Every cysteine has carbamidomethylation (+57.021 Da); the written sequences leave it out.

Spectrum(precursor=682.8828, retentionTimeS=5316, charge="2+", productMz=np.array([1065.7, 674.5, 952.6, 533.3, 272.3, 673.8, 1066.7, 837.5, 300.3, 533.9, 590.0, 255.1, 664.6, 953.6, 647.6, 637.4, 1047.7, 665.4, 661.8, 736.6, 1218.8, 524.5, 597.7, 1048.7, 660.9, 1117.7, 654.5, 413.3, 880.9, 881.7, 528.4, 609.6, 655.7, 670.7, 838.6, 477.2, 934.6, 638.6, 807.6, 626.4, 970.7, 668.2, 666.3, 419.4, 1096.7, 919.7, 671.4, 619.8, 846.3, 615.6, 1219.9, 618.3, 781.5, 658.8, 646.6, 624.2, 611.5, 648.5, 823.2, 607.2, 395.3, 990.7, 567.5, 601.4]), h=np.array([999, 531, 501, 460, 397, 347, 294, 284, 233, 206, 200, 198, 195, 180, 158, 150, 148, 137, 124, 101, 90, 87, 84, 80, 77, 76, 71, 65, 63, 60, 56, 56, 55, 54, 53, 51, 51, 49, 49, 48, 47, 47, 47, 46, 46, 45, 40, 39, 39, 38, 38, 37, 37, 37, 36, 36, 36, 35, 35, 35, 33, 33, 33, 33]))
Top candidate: WIIDTVNKFTK (99%)
Calculated monoisotopic mass: 1363.7500 Da; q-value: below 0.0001; Measured neutral mass: 1363.751 Da
Interpreted peaks: y_9 at 1065.7 | y_8 at 952.6 | y_9²⁺ at 533.3 | a_2 at 272.3 | prec-H2O²⁺ at 673.8 | y_9+i at 1066.7 | y_7 at 837.5 | b_2 at 300.3 | y_10²⁺ at 590.0 | y_5 at 637.4 | y_9-H2O at 1047.7 | y_6 at 736.6 | b_10 at 1218.8 | y_9-H2O²⁺ at 524.5 | b_9 at 1117.7 | b_3 at 413.3 | b_4 at 528.4 | y_7+i at 838.6 | y_8-H2O at 934.6 | b_8 at 970.7 | y_7²⁺ at 419.4 | b_10+i at 1219.9 | b_5-H2O at 611.5

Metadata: The biological source of the sample is Staphylococcus aureus subsp. aureus str. Newman. Recorded for this sample: strain: Newman; material: cells; medium: chemically defined medium without methionine; treatment: methionine addition after methionine deprivation; dose: 10 mM methionine; time: 240 min after methionine addition; method: Orbitrap Elite, label-free. Peptides were generated by digestion with trypsin. Precursor fragmentation: CID. MS2 resolution: low (0.5 m/z tolerance).